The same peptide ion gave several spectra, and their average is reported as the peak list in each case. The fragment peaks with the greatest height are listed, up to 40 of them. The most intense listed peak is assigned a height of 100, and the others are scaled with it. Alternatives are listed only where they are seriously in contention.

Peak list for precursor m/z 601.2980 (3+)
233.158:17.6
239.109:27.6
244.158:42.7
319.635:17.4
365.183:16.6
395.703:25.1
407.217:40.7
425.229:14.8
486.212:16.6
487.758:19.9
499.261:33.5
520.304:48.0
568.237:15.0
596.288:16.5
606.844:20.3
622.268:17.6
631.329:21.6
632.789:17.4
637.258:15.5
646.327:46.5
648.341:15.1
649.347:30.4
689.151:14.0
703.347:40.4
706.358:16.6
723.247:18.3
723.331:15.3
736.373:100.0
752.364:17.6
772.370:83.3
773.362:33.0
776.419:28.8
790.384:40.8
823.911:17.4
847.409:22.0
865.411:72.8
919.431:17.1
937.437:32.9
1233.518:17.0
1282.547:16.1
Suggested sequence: THFIFGSFESEIYPK
Confidence in the match: 0.99
PTMs: none; Theoretical neutral mass: 1800.8723 Da; Explained intensity: 71%; Backbone bonds with an ion: 11 of 14
Peak assignments: 244.16 [y2+], 407.22 [y3+], 520.30 [y4+], 649.35 [y5+], 736.37 [y6+], 865.41 [y7+], 239.11 [b2+], 499.26 [b4+], 646.33 [b5+], 703.35 [b6+], 790.38 [b7+], 395.70 [b7++], 937.44 [b8+], 1282.55 [b11+], 631.33 [y5-H2O+], 847.41 [y7-H2O+], 773.36 [y13-H2O++], 772.37 [b7-H2O+], 919.43 [b8-H2O+], 568.24 [b10-H2O++], 632.79 [b11-H2O++]

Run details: The analysed material came from Zea mays. How were the ions fragmented? By CID.